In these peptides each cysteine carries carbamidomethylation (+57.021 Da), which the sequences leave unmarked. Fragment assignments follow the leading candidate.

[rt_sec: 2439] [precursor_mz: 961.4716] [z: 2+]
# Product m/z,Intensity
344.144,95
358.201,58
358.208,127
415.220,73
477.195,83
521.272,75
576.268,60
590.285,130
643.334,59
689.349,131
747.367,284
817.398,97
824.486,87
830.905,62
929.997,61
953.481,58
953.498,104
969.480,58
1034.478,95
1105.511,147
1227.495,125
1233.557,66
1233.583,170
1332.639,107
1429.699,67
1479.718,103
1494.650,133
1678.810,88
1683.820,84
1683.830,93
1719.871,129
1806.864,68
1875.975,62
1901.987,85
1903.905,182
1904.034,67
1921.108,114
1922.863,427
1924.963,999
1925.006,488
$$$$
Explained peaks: 358.21 is y_4 | 521.27 is y_5 | 747.37 is y_7 | 1034.48 is y_10 | 1105.51 is y_11 | 1233.58 is y_12 | 1332.64 is y_13 | 1479.72 is y_14 | 344.14 is b_3 | 590.29 is b_5 | 689.35 is b_6 | 817.40 is b_7 | 477.20 is int. DDVF
Candidate sequences:
  LDDVFVQADTAPEYPGGK | very strong
Precursor mass error: +9.4 ppm; Explained intensity: 29%; Cleavages seen: 9 of 17; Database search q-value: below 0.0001; Source protein: TonB C-terminal domain-containing protein (D1632_02500, A0A3M7LFH1); Residues: 35-52; Organism: Chryseobacterium nematophagum; Neutral mass: 1920.929 Da; Residues the ladder does not order: L1-D3, D9-A11, P12-E13, P15-K18

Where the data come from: Source organism: Chryseobacterium nematophagum. Sample details: material: culture supernatant (secreted proteins); time: overnight culture; extract: TCA precipitation. Proteolysis was carried out with trypsin. Measured on timsTOF HT.